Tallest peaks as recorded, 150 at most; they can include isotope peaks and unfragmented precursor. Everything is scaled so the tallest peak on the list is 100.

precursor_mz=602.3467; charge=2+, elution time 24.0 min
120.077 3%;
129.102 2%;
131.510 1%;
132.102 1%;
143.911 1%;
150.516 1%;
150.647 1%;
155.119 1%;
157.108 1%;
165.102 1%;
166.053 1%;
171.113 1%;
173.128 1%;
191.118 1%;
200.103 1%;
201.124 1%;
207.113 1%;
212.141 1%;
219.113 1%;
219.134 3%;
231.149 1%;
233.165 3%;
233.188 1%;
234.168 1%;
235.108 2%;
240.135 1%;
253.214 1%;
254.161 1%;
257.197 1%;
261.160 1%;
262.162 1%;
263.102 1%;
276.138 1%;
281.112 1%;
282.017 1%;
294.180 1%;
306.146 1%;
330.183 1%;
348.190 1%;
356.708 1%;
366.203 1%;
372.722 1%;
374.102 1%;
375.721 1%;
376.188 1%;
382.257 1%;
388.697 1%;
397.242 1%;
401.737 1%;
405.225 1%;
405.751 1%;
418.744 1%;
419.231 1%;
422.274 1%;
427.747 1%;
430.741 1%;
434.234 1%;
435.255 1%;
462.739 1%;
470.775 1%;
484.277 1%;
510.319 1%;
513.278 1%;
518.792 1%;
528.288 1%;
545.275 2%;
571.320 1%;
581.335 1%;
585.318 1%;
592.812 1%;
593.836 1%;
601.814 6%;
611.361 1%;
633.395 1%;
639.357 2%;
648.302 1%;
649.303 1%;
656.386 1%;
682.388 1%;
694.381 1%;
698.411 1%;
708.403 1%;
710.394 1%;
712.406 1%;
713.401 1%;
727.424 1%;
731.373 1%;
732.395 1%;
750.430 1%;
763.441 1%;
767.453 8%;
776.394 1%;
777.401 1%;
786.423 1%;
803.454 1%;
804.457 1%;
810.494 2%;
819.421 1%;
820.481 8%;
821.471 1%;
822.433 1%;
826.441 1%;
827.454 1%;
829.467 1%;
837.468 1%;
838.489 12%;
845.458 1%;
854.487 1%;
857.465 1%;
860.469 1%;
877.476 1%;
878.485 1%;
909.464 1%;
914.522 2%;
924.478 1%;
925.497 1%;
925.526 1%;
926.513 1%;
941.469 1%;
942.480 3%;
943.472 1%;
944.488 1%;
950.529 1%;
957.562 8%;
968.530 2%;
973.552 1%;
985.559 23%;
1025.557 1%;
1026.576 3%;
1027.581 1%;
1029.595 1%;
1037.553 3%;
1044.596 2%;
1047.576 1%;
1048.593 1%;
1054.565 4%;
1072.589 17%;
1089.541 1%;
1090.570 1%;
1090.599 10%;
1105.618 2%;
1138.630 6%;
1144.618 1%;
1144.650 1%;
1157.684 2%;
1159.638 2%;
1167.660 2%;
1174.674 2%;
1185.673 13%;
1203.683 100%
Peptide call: RPKQEKAFSL
Estimated probability: 99%
Also possible: nothing close
Calculated monoisotopic mass: 1202.6772 Da | Mass error: +1.4 ppm | Bond coverage: 9 of 9 | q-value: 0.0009 | Protein: Protein LYRIC (MTDH, Q86UE4) | Taxon: Homo sapiens | Measured neutral mass: 1202.679 Da | Residues the ladder does not order: none
Peak labels:
m/z 132.102: y1
m/z 201.124: y2-H2O
m/z 219.134: y2
m/z 254.161: b2
m/z 306.146: int AFS
m/z 348.190: y3-H2O
m/z 366.203: y3
m/z 375.721: b6-NH3++
m/z 382.257: b3
m/z 419.231: y4-H2O
m/z 484.277: b8-H2O++
m/z 510.319: b4
m/z 528.288: b9-NH3++
m/z 593.836: prec-NH3++
m/z 611.361: a5
m/z 639.357: b5
m/z 682.388: int PKQEKA
m/z 694.381: y6
m/z 750.430: b6-NH3
m/z 767.453: b6
m/z 810.494: a7
m/z 820.481: b7-H2O
m/z 821.471: b7-NH3
m/z 822.433: y7
m/z 838.489: b7
m/z 950.529: y8
m/z 957.562: a8
m/z 968.530: b8-NH3
m/z 985.559: b8
m/z 1044.596: a9
m/z 1047.576: y9
m/z 1072.589: b9
m/z 1203.683: prec

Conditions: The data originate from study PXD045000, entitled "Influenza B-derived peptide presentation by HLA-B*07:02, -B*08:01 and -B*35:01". The sample was prepared from Homo sapiens. The workflow contained no protease digestion step. The instrument was Q Exactive.